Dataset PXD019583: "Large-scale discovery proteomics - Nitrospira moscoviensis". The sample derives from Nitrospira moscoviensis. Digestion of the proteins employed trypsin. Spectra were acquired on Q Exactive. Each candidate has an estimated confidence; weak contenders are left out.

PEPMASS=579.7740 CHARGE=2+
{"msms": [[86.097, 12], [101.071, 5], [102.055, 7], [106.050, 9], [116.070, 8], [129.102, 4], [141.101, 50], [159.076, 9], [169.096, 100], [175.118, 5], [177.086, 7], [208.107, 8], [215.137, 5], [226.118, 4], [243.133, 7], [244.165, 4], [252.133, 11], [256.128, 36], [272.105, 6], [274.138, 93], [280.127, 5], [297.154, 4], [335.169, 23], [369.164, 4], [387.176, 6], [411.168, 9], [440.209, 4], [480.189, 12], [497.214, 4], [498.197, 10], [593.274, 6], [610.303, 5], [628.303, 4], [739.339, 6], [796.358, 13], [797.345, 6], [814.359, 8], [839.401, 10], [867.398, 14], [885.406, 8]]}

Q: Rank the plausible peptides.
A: QPAMSLEGAPAS, 0.99

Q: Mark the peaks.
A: imm L/I (86.097); a1 (101.071); imm E (102.055); y1 (106.050); int. PA-CO (141.101); y2-H2O (159.076); int. PA (169.096); y2 (177.086); b2-H2O (208.107); int. LE-CO (215.137); b2 (226.118); int. LE (243.133); y3-H2O (256.128); y3 (274.138); b3-NH3 (280.127); b3 (297.154); b4-NH3 (411.168); b5-H2O (497.214); b5-NH3 (498.197); b6-H2O (610.303); b6 (628.303); b7-H2O (739.339); b8-H2O (796.358); b8-NH3 (797.345); b9-H2O (867.398); b9 (885.406)